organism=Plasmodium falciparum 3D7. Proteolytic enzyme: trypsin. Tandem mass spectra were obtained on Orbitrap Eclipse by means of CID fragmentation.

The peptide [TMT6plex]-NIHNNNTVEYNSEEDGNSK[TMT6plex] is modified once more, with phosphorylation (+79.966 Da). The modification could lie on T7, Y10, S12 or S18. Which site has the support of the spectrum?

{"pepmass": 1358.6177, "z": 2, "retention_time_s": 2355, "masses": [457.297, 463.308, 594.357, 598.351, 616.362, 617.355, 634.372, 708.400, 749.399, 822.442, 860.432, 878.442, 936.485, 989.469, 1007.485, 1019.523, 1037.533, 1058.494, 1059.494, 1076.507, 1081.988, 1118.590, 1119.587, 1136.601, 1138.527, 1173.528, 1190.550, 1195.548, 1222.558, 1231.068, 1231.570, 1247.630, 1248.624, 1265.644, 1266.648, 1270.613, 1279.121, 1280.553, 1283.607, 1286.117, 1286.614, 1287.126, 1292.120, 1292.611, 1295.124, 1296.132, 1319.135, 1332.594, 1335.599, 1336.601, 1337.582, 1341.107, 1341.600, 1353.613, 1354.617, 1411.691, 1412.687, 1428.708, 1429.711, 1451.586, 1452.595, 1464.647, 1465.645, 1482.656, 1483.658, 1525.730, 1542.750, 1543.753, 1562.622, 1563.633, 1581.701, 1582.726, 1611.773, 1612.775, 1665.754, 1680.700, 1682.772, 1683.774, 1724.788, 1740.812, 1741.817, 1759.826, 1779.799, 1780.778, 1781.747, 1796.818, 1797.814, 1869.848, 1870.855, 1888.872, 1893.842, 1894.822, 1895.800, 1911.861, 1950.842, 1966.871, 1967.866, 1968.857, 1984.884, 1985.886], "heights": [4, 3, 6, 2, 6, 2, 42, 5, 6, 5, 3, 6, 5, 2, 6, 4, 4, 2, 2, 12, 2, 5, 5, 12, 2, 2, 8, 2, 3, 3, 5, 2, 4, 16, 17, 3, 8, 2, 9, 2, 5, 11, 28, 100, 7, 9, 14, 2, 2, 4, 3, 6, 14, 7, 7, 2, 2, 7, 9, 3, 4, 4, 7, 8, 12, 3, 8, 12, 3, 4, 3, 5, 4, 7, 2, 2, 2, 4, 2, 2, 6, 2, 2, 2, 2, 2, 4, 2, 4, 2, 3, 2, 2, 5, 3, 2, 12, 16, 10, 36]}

The ion evidence from b(10) at 1428.708 and b(11) at 1542.750 matches a modified S12 and not a modification on Y10. The site that agrees with b(8) at 1136.601, b(9) at 1265.644 and b(11) at 1542.750 is S12 and not T7. The observation of y(4) at 634.372, y(5) at 749.399 and y(7) at 1007.485 is consistent with S12 and inconsistent with S18. The position is S12, as in [TMT6plex]-NIHNNNTVEYNS[Phospho]EEDGNSK[TMT6plex].

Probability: 99%
Marked peaks: 457.297 is b(2) | 463.308 is y(2) | 594.357 is b(3) | 616.362 is y(4)-H2O | 634.372 is y(4) | 708.400 is b(4) | 749.399 is y(5) | 822.442 is b(5) | 860.432 is y(6)-H2O | 878.442 is y(6) | 936.485 is b(6) | 989.469 is y(7)-H2O | 1007.485 is y(7) | 1019.523 is b(7)-H2O | 1037.533 is b(7) | 1076.507 is y(8)-H3PO4 | 1118.590 is b(8)-H2O | 1119.587 is b(8)-H2O M+1 | 1136.601 is b(8) | 1190.550 is y(9)-H3PO4 | 1247.630 is b(9)-H2O | 1248.624 is b(9)-NH3 | 1265.644 is b(9) | 1266.648 is b(9) M+1 | 1353.613 is y(10)-H3PO4 | 1354.617 is y(10)-H3PO4 M+1 | 1411.691 is b(10)-NH3 | 1412.687 is b(10)-NH3 M+1 | 1428.708 is b(10) | 1429.711 is b(10) M+1 | 1451.586 is y(10) | 1452.595 is y(10) M+1 | 1482.656 is y(11)-H3PO4 | 1483.658 is y(11)-H3PO4 M+1 | 1525.730 is b(11)-NH3 | 1542.750 is b(11) | 1543.753 is b(11) M+1 | 1562.622 is y(11)-H2O | 1563.633 is y(11)-H2O M+1 | 1611.773 is b(12)-H3PO4 | 1612.775 is b(12)-H3PO4 M+1 | 1682.772 is y(13)-H3PO4 | 1683.774 is y(13)-H3PO4 M+1 | 1740.812 is b(13)-H3PO4 | 1796.818 is y(14)-H3PO4 | 1797.814 is y(14)-H3PO4 M+1 | 1869.848 is b(14)-H3PO4 | 1984.884 is b(15)-H3PO4